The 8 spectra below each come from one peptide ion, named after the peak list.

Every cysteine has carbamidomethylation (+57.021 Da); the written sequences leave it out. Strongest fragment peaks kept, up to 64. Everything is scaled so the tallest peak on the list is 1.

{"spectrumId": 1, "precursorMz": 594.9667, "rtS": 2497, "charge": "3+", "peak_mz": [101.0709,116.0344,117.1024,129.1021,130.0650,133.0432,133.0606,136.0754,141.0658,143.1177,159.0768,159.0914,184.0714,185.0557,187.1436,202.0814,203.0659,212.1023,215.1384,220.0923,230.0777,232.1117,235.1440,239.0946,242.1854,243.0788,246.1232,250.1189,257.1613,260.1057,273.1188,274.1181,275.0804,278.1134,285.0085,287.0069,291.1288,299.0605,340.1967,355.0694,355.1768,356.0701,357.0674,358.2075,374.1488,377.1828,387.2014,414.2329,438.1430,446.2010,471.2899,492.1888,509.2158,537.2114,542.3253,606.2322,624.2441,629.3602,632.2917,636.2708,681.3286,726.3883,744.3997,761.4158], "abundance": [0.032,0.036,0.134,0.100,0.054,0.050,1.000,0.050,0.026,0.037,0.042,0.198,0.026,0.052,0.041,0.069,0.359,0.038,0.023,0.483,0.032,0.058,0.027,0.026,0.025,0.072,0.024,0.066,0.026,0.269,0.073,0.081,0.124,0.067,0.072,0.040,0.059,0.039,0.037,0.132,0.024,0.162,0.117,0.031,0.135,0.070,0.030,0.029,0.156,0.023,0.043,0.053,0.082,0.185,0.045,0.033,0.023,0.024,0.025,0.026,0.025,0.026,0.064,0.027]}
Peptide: VCNYVSWIKQTIASN
How sure: high, 99%
Other candidates: none found
Calculated monoisotopic mass: 1781.8771 Da; Precursor mass error: +0.7 ppm; Neutral mass: 1781.878 Da; Order taken from the database: V1-C2, V5-I8, K9-I12
Matched peaks: imm(Q) at 101.0709, y1-NH3 at 116.0344, imm(C(cam)) at 133.0432, y1 at 133.0606, imm(Y) at 136.0754, AS-H2O internal at 141.0658, AS internal at 159.0768, imm(W) at 159.0914, TI-CO internal at 187.1436, y2-H2O at 202.0814, y2-NH3 at 203.0659, TI internal at 215.1384, y2 at 220.0923, a2 at 232.1117, IK internal at 242.1854, SW-CO internal at 246.1232, NY-CO internal at 250.1189, KQ internal at 257.1613, b2 at 260.1057, y3-H2O at 273.1188, SW internal at 274.1181, CN internal at 275.0804, NY internal at 278.1134, y3 at 291.1288, KQT-H2O internal at 340.1967, KQT internal at 358.2075, b3 at 374.1488, NYV internal at 377.1828, SWI internal at 387.2014, QTIA internal at 414.2329, CNY internal at 438.1430, IKQT internal at 471.2899, a4 at 509.2158, b4 at 537.2114, y7 at 761.4158

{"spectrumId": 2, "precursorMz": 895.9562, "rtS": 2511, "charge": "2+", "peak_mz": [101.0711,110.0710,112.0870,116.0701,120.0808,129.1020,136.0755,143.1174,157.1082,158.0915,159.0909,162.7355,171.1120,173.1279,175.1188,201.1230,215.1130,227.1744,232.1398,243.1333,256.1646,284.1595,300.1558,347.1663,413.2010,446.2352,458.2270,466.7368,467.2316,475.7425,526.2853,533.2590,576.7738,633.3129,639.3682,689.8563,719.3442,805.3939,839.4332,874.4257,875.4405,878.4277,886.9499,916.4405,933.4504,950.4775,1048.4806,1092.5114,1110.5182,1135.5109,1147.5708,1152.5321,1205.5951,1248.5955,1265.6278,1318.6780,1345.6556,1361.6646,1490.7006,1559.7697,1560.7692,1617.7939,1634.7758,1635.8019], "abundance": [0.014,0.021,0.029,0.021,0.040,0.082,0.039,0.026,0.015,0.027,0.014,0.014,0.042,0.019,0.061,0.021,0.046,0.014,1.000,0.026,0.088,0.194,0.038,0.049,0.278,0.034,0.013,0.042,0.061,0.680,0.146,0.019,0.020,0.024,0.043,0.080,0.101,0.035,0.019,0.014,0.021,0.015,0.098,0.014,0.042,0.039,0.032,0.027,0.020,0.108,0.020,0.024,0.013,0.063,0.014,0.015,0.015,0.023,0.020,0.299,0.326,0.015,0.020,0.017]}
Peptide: [Acetyl]-AGLELLSDQGYRVDGR
How sure: high, 99%
Other candidates: none found
Calculated monoisotopic mass: 1789.8959 Da; Precursor mass error: +1.1 ppm; Neutral mass: 1789.898 Da; Order taken from the database: G2-L3, Q9-R12
Matched peaks: imm(Q) at 101.0711, imm(R-NH3) at 112.0870, imm(Y) at 136.0755, GL-CO internal at 143.1174, y1-H2O at 157.1082, y1-NH3 at 158.0915, GL internal at 171.1120, LS-CO internal at 173.1279, y1 at 175.1188, LS internal at 201.1230, y2-NH3 at 215.1130, LL internal at 227.1744, y2 at 232.1398, LE internal at 243.1333, a3 at 256.1646, b3 at 284.1595, GLE internal at 300.1558, y3 at 347.1663, b4 at 413.2010, y4 at 446.2352, y8-H2O++ at 466.7368, y8-NH3++ at 467.2316, y8++ at 475.7425, b5 at 526.2853, y9++ at 533.2590, y10++ at 576.7738, y11++ at 633.3129, b6 at 639.3682, y12++ at 689.8563, y7-NH3 at 805.3939, y15++ at 839.4332, parent-H2O++ at 886.9499, y8-NH3 at 933.4504, y8 at 950.4775, y9-NH3 at 1048.4806, y10-NH3 at 1135.5109, y10 at 1152.5321, y11-NH3 at 1248.5955, y11 at 1265.6278, y12-NH3 at 1361.6646, b14 at 1559.7697, b14 isotope at 1560.7692

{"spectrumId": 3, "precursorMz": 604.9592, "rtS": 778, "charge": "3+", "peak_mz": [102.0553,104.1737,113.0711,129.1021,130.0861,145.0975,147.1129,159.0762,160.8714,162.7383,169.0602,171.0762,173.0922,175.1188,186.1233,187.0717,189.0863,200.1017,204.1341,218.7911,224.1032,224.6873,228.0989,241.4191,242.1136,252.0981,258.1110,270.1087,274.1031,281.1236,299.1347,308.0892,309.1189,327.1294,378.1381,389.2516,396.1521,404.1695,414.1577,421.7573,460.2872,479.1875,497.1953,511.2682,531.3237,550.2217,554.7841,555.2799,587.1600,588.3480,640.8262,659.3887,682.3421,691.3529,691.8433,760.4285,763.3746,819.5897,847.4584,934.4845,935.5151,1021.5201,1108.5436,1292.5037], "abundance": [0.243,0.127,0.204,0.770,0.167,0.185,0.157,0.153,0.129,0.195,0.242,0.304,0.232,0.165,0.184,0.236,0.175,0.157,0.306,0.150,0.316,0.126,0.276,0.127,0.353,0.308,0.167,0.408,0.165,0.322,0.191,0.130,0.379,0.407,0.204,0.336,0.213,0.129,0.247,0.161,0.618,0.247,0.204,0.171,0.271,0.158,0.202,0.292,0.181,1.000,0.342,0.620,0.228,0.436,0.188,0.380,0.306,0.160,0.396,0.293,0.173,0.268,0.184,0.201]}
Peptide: EGTGSTATSSSSTAGAAGKGK
How sure: high, 99%
Other candidates: none found
Calculated monoisotopic mass: 1811.8497 Da; Precursor mass error: +3.3 ppm; Neutral mass: 1811.856 Da; Order taken from the database: E1-G2, G4-S5, A7-T8, G18-K19
Matched peaks: a1 at 102.0553, y1-H2O at 129.1021, y1-NH3 at 130.0861, TA-CO internal at 145.0975, y1 at 147.1129, a2 at 159.0762, b2-H2O at 169.0602, ST-H2O internal at 171.0762, TA internal at 173.0922, y2-H2O at 186.1233, b2 at 187.0717, ST internal at 189.0863, AGA internal at 200.1017, y2 at 204.1341, b3-H2O at 270.1087, b4-H2O at 327.1294, y4 at 389.2516, b5-H2O at 414.1577, y5 at 460.2872, y12++ at 511.2682, y6 at 531.3237, y13++ at 554.7841, y7 at 588.3480, y15++ at 640.8262, y8 at 659.3887, y16-H2O++ at 682.3421, y16++ at 691.3529, y9 at 760.4285, y18++ at 763.3746, y10 at 847.4584, y11 at 934.4845, y12 at 1021.5201, y13 at 1108.5436

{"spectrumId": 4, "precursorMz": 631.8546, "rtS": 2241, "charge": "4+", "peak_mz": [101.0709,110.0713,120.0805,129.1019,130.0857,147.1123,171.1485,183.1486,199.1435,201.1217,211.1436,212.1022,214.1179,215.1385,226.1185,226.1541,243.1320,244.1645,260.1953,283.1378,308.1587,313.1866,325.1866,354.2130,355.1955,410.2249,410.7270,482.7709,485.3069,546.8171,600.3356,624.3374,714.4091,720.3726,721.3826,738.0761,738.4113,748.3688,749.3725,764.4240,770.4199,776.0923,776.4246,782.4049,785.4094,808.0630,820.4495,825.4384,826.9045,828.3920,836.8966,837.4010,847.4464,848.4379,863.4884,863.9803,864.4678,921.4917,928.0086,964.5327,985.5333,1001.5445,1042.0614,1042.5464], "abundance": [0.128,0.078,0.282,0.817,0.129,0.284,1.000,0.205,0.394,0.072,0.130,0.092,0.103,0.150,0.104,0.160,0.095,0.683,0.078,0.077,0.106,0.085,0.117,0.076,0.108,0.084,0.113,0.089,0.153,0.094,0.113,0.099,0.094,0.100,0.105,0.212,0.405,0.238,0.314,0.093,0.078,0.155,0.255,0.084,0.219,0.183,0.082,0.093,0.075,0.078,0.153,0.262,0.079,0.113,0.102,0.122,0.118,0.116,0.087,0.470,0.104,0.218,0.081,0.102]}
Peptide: VVNPLFEKRPKNFGIGQDIQPK
How sure: high, 99%
Other candidates: none found
Calculated monoisotopic mass: 2523.3962 Da; Precursor mass error: -2.7 ppm; Neutral mass: 2523.389 Da; Order taken from the database: P4-L5, K8-I15, G16-Q17, I19-Q20
Matched peaks: imm(Q) at 101.0709, imm(F) at 120.0805, y1-H2O at 129.1019, y1-NH3 at 130.0857, y1 at 147.1123, a2 at 171.1485, b2 at 199.1435, y2-H2O at 226.1541, y2 at 244.1645, b3 at 313.1866, NPL internal at 325.1866, y3-H2O at 354.2130, y3-NH3 at 355.1955, y4 at 485.3069, y5 at 600.3356, y19+++ at 738.0761, y19+++ isotope at 738.4113, y20+++ at 776.0923, y20+++ isotope at 776.4246, b7-NH3 at 782.4049, y7 at 785.4094, y15++ at 863.4884, y16++ at 928.0086, y17++ at 1001.5445

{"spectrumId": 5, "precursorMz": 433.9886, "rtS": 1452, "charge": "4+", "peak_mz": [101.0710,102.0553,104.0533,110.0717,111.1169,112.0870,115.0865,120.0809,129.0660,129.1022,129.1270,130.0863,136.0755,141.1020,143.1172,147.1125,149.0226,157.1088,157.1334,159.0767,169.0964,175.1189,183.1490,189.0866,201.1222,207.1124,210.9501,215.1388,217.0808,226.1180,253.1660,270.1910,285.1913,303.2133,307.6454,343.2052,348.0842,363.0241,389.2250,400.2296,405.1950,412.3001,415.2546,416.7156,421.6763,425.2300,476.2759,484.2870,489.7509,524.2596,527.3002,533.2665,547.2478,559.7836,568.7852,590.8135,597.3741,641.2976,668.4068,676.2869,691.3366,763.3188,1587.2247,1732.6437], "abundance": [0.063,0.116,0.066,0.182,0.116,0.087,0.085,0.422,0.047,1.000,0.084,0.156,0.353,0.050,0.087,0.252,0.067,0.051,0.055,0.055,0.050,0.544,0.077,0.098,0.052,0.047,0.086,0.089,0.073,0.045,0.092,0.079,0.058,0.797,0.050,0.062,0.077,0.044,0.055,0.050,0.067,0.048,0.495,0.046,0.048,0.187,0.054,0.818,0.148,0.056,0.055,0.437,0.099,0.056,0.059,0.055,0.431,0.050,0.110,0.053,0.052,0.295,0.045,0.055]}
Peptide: IRVDLASETSSRDKR
How sure: high, 99%
Other candidates: none found
Calculated monoisotopic mass: 1731.9228 Da; Precursor mass error: +1.5 ppm; Neutral mass: 1731.925 Da; Order taken from the database: I1-R2, V3-D4, T9-D13
Matched peaks: imm(E) at 102.0553, imm(R-NH3) at 112.0870, y1-H2O at 157.1088, AS internal at 159.0767, y1 at 175.1189, TS internal at 189.0866, SE internal at 217.0808, b2-NH3 at 253.1660, b2 at 270.1910, y2 at 303.2133, y3-H2O at 400.2296, y7-NH3++ at 416.7156, y7++ at 425.2300, b4 at 484.2870, y8++ at 489.7509, y9-H2O++ at 524.2596, y9++ at 533.2665, y10-H2O++ at 559.7836, y10++ at 568.7852, b5 at 597.3741, b6 at 668.4068

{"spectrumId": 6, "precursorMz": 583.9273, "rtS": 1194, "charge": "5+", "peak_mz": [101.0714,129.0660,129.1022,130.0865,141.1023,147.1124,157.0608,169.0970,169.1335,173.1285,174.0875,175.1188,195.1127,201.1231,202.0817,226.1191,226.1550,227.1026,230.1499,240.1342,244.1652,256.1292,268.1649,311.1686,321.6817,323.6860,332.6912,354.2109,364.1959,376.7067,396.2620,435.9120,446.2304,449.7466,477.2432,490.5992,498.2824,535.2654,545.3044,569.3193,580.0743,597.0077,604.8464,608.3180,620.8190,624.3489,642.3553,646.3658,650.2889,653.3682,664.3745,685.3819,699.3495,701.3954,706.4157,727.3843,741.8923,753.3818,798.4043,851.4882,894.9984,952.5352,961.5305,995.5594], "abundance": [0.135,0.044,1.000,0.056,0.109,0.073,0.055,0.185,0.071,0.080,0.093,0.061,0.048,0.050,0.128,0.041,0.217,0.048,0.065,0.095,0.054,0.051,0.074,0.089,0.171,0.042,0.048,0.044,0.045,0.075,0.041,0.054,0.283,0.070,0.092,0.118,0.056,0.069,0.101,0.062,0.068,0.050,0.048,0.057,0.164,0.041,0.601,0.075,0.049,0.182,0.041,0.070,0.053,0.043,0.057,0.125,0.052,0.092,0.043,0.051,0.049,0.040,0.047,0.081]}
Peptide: NSSNKPAVTTKSPAVKPAAAPKQPVGGGQK
How sure: fairly high, 90%
Other candidates: none found
Calculated monoisotopic mass: 2914.5989 Da; Precursor mass error: +0.4 ppm; Neutral mass: 2914.600 Da; Order taken from the database: N1-S2, S3-A7, T9-S12, P13-V15, P21-Q23, G27-Q29
Matched peaks: imm(Q) at 101.0714, y1-H2O at 129.1022, y1-NH3 at 130.0865, y1 at 147.1124, a2 at 174.0875, y4++ at 195.1127, b2 at 202.0817, PAA internal at 240.1342, SPA internal at 256.1292, PAV internal at 268.1649, PAAA internal at 311.1686, y7++ at 321.6817, PKQ internal at 354.2109, KPAV internal at 396.2620, y14+++ at 435.9120, y5 at 446.2304, y10++ at 498.2824, y6 at 545.3044, y12++ at 569.3193, y13++ at 604.8464, b12++ at 608.3180, y7 at 642.3553, y14++ at 653.3682, b7 at 699.3495, b15++ at 741.8923, y8-NH3 at 753.3818, b8 at 798.4043, y10 at 995.5594

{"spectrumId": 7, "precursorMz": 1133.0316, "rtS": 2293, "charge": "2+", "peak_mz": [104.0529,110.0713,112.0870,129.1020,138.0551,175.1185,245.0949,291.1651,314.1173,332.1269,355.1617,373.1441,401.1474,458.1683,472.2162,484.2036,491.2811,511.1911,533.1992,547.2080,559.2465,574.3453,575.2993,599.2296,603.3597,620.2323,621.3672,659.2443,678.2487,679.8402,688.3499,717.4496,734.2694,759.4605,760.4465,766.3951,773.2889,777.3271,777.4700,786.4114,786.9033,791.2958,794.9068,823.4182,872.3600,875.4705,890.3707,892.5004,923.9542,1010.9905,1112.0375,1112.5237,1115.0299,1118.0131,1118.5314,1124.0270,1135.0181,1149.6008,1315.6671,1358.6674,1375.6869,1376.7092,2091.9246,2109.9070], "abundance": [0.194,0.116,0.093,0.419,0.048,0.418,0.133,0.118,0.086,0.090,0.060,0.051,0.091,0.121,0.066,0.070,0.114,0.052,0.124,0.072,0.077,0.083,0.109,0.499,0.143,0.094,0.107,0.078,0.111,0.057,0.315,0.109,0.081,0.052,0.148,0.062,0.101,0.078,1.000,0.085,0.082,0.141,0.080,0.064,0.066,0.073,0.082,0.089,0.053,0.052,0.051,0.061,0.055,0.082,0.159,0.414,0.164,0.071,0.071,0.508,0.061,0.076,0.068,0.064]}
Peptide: [Acetyl]-AMSSGGSGGGVPEQEDSVLFRR
How sure: high, 99%
Other candidates: none found
Calculated monoisotopic mass: 2264.0492 Da; Precursor mass error: -0.2 ppm; Neutral mass: 2264.049 Da; Order taken from the database: A1-M2, P12-E13, Q14-E15, S17-R21
Matched peaks: imm(M) at 104.0529, imm(R-NH3) at 112.0870, y1 at 175.1185, b2 at 245.0949, b3-H2O at 314.1173, b3 at 332.1269, PEQ internal at 355.1617, b4-H2O at 401.1474, b5-H2O at 458.1683, PEQE internal at 484.2036, b6 at 533.1992, y4-NH3 at 574.3453, PEQED internal at 599.2296, b7 at 620.2323, b8-H2O at 659.2443, y11-NH3++ at 679.8402, y11++ at 688.3499, b9 at 734.2694, y6-H2O at 759.4605, y6-NH3 at 760.4465, y13++ at 766.3951, b10-H2O at 773.2889, y6 at 777.4700, b10 at 791.2958, y14++ at 794.9068, y15++ at 823.4182, b11-H2O at 872.3600, y7-NH3 at 875.4705, b11 at 890.3707, y7 at 892.5004, y18++ at 923.9542, y20++ at 1010.9905, parent-H2O++ at 1124.0270, y9 at 1149.6008, y11-NH3 at 1358.6674, y11 at 1375.6869

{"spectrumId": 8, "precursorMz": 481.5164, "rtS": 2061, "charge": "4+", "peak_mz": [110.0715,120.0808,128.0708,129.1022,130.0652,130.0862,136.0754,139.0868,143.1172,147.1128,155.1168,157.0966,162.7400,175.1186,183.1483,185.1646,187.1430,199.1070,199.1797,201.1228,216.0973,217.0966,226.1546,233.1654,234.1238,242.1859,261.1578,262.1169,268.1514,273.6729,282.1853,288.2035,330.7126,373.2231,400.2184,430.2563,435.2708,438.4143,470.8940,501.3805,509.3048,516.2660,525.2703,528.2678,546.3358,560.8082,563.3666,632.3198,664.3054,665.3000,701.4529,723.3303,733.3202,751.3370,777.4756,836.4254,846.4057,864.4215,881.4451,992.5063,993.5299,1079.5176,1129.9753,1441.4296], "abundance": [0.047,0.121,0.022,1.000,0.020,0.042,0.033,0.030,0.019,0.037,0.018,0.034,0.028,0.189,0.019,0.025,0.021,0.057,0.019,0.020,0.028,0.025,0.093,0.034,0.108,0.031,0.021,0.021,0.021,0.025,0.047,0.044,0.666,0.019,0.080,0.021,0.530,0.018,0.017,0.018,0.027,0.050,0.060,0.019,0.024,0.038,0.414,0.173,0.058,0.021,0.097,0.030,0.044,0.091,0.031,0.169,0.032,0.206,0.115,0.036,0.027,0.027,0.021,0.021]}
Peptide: SQRYESLKGVDPKFLR
How sure: high, 99%
Other candidates: none found
Calculated monoisotopic mass: 1922.0374 Da; Precursor mass error: -0.5 ppm; Neutral mass: 1922.036 Da; Order taken from the database: S1-Q2, R3-E5, V10-D11
Matched peaks: imm(F) at 120.0808, GV-CO internal at 129.1022, imm(Y) at 136.0754, GV internal at 157.0966, y1 at 175.1186, SL internal at 201.1228, b2 at 216.0973, PK internal at 226.1546, FL-CO internal at 233.1654, LK internal at 242.1859, FL internal at 261.1578, y4-NH3++ at 273.6729, y4++ at 282.1853, y2 at 288.2035, y5++ at 330.7126, PKF internal at 373.2231, KGVD internal at 400.2184, y3 at 435.2708, b9-H2O++ at 516.2660, b9++ at 525.2703, y4-NH3 at 546.3358, y4 at 563.3666, b11++ at 632.3198, b5 at 664.3054, b6-H2O at 733.3202, b6 at 751.3370, a7 at 836.4254, b7-H2O at 846.4057, b7 at 864.4215, b8 at 992.5063

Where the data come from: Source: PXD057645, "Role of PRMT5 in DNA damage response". Sample: Homo sapiens. The study examines PRMT5, a symmetric arginine dimethyltransferase, and its interacting nuclear and mitochondrial proteins in human cells, and evaluates arginine methylation of these partners. enzyme=trypsin. The fragmentation method was HCD, and the measurements were made on Orbitrap Exploris 240.